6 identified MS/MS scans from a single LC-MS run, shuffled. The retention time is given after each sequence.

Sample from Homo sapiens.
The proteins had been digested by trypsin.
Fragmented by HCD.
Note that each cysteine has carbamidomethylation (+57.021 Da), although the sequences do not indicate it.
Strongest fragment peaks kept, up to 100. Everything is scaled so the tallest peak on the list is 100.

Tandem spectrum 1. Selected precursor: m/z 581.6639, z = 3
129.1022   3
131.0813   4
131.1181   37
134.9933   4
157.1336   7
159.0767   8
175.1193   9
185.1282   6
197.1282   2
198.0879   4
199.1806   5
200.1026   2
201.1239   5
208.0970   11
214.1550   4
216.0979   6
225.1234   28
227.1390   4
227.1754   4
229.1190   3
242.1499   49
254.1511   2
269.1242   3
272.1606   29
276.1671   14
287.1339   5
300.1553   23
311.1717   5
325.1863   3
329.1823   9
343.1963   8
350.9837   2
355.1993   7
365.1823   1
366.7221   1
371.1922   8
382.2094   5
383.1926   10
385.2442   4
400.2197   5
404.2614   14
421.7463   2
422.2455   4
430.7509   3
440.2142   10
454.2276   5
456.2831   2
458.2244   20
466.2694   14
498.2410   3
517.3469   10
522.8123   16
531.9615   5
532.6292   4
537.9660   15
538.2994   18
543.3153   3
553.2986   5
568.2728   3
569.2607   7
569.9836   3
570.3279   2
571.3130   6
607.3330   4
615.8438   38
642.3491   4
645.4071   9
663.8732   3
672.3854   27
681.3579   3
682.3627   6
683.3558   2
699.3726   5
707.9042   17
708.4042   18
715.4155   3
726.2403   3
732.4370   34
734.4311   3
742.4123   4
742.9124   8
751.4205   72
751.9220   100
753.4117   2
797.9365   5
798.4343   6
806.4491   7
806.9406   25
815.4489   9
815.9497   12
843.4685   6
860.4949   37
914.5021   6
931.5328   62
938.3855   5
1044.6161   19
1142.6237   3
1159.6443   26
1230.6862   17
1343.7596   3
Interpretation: IQSALADIAQSQLKTR (99%)
Marked peaks: int SA-CO (131.08), int AL-CO (157.13), int SA (159.08), y1 (175.12), int AL (185.13), int QS-H2O (198.09), int AQ (200.10), int DI-CO (201.12), a2 (214.16), int QS (216.10), b2-NH3 (225.12), int DI (229.12), b2 (242.15), int SAL-H2O (254.15), int QSA-H2O (269.12), int SAL (272.16), y2 (276.17), int QSA (287.13), int LAD (300.16), b3-H2O (311.17), b3 (329.18), int SALA (343.20), y6++ (366.72), int ALAD (371.19), b4-H2O (382.21), b4-NH3 (383.19), b4 (400.22), y3 (404.26), y7-H2O++ (421.75), y7++ (430.75), y8++ (466.27), y4 (517.35), y9++ (522.81), y11-NH3++ (607.33), y11++ (615.84), y5 (645.41), y12-NH3++ (663.87), y12++ (672.39), b7-H2O (681.36), b7 (699.37), y13++ (707.90), y13++ 13C (708.40), y6-NH3 (715.42), y6 (732.44), y14-H2O++ (742.41), y14-NH3++ (742.91), y14++ (751.42), y14++ 13C (751.92), y15-H2O++ (806.45), y15-NH3++ (806.94), y15++ (815.45), y15++ 13C (815.95), y7-NH3 (843.47), y7 (860.49), y8-NH3 (914.50), y8 (931.53), y9 (1044.62), y10-NH3 (1142.62), y10 (1159.64), y11 (1230.69), y12 (1343.76)
tR = 45.5 min

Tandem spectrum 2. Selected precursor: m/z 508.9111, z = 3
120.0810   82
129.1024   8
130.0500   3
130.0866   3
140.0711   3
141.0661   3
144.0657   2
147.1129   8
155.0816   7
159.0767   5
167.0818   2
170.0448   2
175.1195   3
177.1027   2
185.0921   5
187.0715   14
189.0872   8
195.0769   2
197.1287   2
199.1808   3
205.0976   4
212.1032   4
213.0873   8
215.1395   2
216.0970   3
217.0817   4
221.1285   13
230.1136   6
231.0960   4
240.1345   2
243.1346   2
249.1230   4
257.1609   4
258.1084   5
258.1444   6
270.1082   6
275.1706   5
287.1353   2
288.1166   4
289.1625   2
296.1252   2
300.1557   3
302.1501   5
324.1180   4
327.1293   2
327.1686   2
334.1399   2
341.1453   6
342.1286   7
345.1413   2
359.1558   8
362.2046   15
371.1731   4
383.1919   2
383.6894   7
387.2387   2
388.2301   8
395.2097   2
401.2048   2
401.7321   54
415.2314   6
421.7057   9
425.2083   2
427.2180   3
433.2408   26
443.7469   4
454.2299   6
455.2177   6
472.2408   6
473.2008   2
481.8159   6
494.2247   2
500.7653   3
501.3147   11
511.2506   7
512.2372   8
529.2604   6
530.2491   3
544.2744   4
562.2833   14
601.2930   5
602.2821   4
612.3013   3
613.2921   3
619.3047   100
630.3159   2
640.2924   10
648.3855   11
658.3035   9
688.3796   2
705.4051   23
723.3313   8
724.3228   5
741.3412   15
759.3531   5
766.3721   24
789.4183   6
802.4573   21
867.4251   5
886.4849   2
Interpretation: QTELGETFGEASQK (99%)
Marked peaks: F immonium (120.08), y1-H2O (129.10), y1-NH3 (130.09), int AS-H2O (141.07), y1 (147.11), int AS (159.08), int FG-CO (177.10), int GE (187.07), int FG (205.10), b2-H2O (212.10), b2-NH3 (213.09), int EL-CO (215.14), int SQ (216.10), int TF-CO (221.13), b2 (230.11), int TE (231.10), int EL (243.13), int TF (249.12), y2-H2O (257.16), int GEA (258.11), y2-NH3 (258.14), int GET-H2O (270.11), y2 (275.17), int ASQ (287.14), int GET (288.12), int ELG (300.16), int FGE (334.14), b3-H2O (341.15), b3-NH3 (342.13), int GEAS (345.14), b3 (359.16), y3 (362.20), y7++ (383.69), int TELG (401.20), y4-H2O (415.23), y8-H2O++ (425.21), y4 (433.24), b4-H2O (454.23), b4-NH3 (455.22), b4 (472.24), b5-H2O (511.25), b5-NH3 (512.24), b5 (529.26), y5-H2O (544.27), y5 (562.28), y6-H2O (601.29), y6-NH3 (602.28), y6 (619.30), b6-H2O (640.29), b6 (658.30), b7-H2O (741.34), b7 (759.35), y7 (766.37), y8 (867.43)
tR = 38.4 min

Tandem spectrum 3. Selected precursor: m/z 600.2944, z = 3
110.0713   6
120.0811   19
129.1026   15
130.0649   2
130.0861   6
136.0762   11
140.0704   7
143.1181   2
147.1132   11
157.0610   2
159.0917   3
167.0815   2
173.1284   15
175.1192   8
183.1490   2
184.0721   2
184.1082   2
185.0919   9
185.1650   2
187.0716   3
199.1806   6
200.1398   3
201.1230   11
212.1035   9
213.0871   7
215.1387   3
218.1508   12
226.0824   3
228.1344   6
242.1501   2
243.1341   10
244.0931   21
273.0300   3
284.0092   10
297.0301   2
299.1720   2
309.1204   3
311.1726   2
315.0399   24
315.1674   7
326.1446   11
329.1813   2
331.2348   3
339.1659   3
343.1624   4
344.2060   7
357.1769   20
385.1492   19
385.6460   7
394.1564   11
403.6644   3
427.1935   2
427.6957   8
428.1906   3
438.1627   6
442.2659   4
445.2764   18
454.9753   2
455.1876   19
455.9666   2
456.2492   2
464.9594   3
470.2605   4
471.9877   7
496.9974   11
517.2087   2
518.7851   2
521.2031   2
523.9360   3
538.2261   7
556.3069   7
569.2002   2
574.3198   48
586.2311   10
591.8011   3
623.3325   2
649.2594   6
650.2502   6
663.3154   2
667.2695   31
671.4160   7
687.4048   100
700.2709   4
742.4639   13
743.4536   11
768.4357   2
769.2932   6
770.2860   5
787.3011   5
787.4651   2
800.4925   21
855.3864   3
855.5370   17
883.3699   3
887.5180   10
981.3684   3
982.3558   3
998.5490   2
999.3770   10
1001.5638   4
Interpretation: [-17.0265]-QTPNNEMNSLLENIAK (99%)
Marked peaks: y1-H2O (129.10), y1-NH3 (130.09), y1 (147.11), int PN-CO (184.11), a2 (185.09), y2-H2O (200.14), y2-NH3 (201.12), int PN (212.10), b2 (213.09), int LE-CO (215.14), y2 (218.15), int NE-H2O (226.08), int NI (228.13), int LE (243.13), int NE (244.09), int NIA (299.17), int NSL (315.17), int PNN (326.14), y3 (331.23), int LEN-H2O (339.17), y6++ (344.21), int LEN (357.18), int TPNN (427.19), y4 (445.28), int PNNE (455.19), int LLEN (470.26), b5-NH3 (521.20), b5 (538.23), y5-H2O (556.31), y5 (574.32), int PNNEM (586.23), b6-H2O (649.26), b6 (667.27), y6 (687.40), int PNNEMN (700.27), y7 (800.49), y8 (887.52), b9-H2O (981.37), b9-NH3 (982.36), b9 (999.38), y9 (1001.56)
tR = 62.4 min

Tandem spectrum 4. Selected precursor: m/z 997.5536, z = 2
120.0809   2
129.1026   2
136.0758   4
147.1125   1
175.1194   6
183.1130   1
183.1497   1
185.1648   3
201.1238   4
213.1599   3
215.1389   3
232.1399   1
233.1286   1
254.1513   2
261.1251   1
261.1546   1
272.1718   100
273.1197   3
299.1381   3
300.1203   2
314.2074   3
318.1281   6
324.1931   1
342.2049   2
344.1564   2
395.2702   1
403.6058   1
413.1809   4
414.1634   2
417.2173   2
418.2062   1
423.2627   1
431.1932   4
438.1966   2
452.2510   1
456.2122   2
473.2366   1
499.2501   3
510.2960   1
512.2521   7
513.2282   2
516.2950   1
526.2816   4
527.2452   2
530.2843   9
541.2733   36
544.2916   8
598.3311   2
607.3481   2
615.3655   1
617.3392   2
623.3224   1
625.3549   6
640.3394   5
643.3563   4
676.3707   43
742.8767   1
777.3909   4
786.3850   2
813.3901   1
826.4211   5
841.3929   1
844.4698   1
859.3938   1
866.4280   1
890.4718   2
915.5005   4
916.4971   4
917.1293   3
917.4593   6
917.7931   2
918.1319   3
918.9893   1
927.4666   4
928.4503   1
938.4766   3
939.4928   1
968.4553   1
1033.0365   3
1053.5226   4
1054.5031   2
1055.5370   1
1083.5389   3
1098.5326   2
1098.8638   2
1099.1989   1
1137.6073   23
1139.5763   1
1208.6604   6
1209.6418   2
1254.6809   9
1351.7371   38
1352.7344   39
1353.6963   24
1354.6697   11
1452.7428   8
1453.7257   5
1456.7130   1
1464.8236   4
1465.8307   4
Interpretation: LVTTDLPPQ[+0.9840]LANLTVANGR (95%)
Marked peaks: y1 (175.12), a2 (185.16), b2 (213.16), y2 (232.14), int TTD-H2O (300.12), b3 (314.21), int TTD (318.13), y4 (417.22), y5 (516.30), b5 (530.28), y6 (617.34), b6-H2O (625.35), b6 (643.36), y13++ (676.37), y8 (844.47), y9 (915.50), y9 13C (916.50), y12 (1254.68), y13 (1351.74), y13 13C (1352.73), y14 (1464.82), y14 13C (1465.83)
tR = 55.4 min

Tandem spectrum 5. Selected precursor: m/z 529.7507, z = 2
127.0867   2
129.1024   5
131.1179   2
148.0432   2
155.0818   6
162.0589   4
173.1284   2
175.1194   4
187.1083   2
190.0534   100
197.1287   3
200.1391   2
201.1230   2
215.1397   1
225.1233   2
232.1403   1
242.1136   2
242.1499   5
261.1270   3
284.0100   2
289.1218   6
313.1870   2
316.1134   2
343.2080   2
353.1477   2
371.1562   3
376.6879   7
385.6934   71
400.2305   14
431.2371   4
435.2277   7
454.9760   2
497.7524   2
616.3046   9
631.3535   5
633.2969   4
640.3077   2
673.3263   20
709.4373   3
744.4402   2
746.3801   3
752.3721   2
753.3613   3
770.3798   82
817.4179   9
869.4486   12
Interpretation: [+42.0106]-M[+15.9949]VPGSEGPAR (99%)
Marked peaks: int PG-CO (127.09), int PG (155.08), a1 (162.06), y1 (175.12), b1 (190.05), int VP (197.13), b2-CH4SO (225.12), int PGS (242.11), a2 (261.13), b2 (289.12), y3 (343.21), int PGSE (371.16), y8-H2O++ (376.69), y8++ (385.69), y4 (400.23), y9++ (435.23), parent-CH4SO++ (497.75), y6 (616.30), y7 (673.33), y8-H2O (752.37), y8 (770.38), y9 (869.45)
tR = 29.7 min

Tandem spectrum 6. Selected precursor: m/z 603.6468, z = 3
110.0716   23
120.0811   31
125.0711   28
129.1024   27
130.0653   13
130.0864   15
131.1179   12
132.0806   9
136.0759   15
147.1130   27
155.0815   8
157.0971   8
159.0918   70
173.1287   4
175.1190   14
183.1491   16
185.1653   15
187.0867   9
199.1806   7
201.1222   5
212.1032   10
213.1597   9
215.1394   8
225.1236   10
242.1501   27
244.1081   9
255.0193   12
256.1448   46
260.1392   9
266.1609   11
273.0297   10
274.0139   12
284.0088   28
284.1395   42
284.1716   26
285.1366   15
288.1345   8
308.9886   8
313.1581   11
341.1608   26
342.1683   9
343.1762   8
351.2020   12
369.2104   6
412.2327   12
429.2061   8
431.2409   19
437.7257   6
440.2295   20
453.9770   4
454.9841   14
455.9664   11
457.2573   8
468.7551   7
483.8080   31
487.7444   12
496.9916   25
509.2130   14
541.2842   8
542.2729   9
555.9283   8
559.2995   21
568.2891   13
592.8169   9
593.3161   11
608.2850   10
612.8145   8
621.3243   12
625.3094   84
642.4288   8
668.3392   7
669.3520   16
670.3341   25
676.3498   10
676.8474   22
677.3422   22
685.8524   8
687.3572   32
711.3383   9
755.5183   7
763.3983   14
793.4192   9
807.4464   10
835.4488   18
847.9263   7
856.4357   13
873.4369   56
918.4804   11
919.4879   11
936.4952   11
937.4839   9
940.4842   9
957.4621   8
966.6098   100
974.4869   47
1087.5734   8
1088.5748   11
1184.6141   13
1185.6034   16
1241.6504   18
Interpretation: PWGVQGPLTWQQFHK (99%)
Marked peaks: H immonium (110.07), F immonium (120.08), y1-H2O (129.10), y1-NH3 (130.09), y1 (147.11), int GP (155.08), int GV (157.10), W immonium (159.09), int LT (215.14), int WG (244.11), a2 (256.14), int TW-CO (260.14), y2-H2O (266.16), b2 (284.14), y2 (284.17), int FH (285.14), int TW (288.13), b3 (341.16), int WGV (343.18), int GPLT (369.21), a4 (412.23), y3 (431.24), b4 (440.23), y7++ (487.74), y4-NH3 (542.27), y4 (559.30), b5 (568.29), y9++ (592.82), y9++ 13C (593.32), b6-NH3 (608.29), y10-NH3++ (612.81), y10++ (621.32), b6 (625.31), y5-NH3 (670.33), y11-H2O++ (676.35), y11-NH3++ (676.85), y5 (687.36), y13++ (763.40), a8 (807.45), b8 (835.45), y14-NH3++ (847.93), y14++ (856.44), y6 (873.44), b9-H2O (918.48), b9-H2O 13C (919.49), b9 (936.50), y7-NH3 (957.46), y7 (974.49), y8 (1087.57), y8 13C (1088.57), y9 (1184.61), y10 (1241.65)
tR = 51.9 min